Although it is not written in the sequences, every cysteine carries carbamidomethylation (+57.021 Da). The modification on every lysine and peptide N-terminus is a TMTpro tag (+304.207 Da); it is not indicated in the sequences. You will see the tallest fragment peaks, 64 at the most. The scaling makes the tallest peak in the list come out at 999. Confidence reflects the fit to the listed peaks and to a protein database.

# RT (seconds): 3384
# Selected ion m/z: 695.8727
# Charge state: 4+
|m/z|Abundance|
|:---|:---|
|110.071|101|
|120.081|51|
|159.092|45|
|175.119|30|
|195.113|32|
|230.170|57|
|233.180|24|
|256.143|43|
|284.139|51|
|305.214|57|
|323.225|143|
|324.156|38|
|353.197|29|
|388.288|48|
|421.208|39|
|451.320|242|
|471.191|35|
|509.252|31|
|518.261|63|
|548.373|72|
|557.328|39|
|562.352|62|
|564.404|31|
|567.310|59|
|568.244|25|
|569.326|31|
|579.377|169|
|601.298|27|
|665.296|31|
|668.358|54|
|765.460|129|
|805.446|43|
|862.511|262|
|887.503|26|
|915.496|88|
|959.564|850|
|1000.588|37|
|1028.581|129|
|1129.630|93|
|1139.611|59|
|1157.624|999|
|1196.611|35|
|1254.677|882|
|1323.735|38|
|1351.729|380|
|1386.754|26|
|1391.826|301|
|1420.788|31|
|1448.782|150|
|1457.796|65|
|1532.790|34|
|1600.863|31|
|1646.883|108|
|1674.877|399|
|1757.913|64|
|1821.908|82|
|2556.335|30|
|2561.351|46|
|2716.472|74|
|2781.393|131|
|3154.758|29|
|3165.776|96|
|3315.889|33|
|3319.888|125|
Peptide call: GGRPNEIEPPPPEM(ox)PPWQK 99%
Monoisotopic mass: 2779.4613 Da; Share of listed intensity explained: 75%; Bonds covered: 12 of 18; Precursor neutral mass: 2779.462 Da; Residues whose order the peaks leave open: G1-E6, P12-E13
Labelled peaks:
  159.092 imm(W)
  195.113 PP internal
  256.143 PW-CO internal
  284.139 PW internal
  305.214 whole tag
  324.156 EPP internal
  421.208 EPPP internal
  451.320 y1
  471.191 PPEM(ox) internal
  509.252 PPWQ internal
  518.261 PPPPE internal
  562.352 y2-NH3
  568.244 PPPEM(ox) internal
  579.377 y2
  665.296 PPPPEM(ox) internal
  765.460 y3
  862.511 y4
  887.503 a6
  915.496 b6
  959.564 y5
  1000.588 a7
  1028.581 b7
  1129.630 a8
  1139.611 b8-H2O
  1157.624 b8
  1254.677 b9
  1323.735 a10
  1351.729 b10
  1420.788 a11
  1448.782 b11
  1646.883 a13
  1674.877 b13
  1757.913 b14-CH4SO
  1821.908 b14

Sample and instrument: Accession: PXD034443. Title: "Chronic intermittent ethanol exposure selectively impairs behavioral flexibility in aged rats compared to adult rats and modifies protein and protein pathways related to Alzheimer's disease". The sample under study is from Rattus norvegicus. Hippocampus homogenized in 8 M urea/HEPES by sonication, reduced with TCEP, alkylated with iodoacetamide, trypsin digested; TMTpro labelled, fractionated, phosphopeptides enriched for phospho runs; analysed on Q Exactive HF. Sample conditions: material: hippocampus; time: young adult (8 weeks old at start); tmt mix: ethanol gavage and water gavage rats; fraction: 21. The peptides come from proteins digested with trypsin. The mass spectrometer used for acquisition was Q Exactive HF.